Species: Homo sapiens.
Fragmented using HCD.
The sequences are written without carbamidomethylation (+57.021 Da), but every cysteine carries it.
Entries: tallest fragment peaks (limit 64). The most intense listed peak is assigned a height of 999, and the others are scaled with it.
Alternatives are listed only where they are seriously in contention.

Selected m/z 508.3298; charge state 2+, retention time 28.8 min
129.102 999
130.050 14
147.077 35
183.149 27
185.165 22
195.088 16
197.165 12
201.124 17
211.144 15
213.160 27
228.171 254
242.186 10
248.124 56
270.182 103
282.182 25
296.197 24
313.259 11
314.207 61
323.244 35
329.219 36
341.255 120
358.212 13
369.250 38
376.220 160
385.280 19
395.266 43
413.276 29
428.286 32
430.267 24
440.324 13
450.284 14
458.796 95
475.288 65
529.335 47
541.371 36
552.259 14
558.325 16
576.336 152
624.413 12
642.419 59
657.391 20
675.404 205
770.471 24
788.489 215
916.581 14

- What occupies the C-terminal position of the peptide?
  Glutamine, Q.

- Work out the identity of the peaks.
  147.077 y1 +Q, 248.124 y2 +T, 376.220 y3 +K, 475.288 y4 +V, 576.336 y5 +T, 675.404 y6 +V, 788.489 y7 +I, 916.581 y8 +K, 458.796 y8²⁺, 228.171 b2 +VK, 341.255 b3 +I, 440.324 b4 +V, 541.371 b5 +T, 130.050 y1-NH3, 358.212 y3-H2O, 558.325 y5-H2O, 657.391 y6-H2O, 770.471 y7-H2O, 450.284 y8-NH3²⁺, 211.144 b2-NH3, 323.244 b3-H2O, 313.259 a3, 185.165 int IV-CO, 201.124 int VT, 213.160 int IV, 242.186 int KI, 296.197 int IVT-H2O, 314.207 int IVT, 329.219 int TVK, 413.276 int IVTV, 428.286 int VTVK, 430.267 int TVKT

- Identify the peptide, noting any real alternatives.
  VKIVTVKTQ
How sure: 99%

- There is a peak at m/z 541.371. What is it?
  Ion b5 is the peak at m/z 541.371: the first 5 residues (VKIVT), charge 1+.

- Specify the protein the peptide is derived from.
  Phosphoglucomutase-1 (PGM1, P36871), residues 2 to 10.

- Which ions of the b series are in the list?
  b2, b3, b4 and b5.

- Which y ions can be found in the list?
  y1, y2, y3, y4, y5, y6, y7 and y8.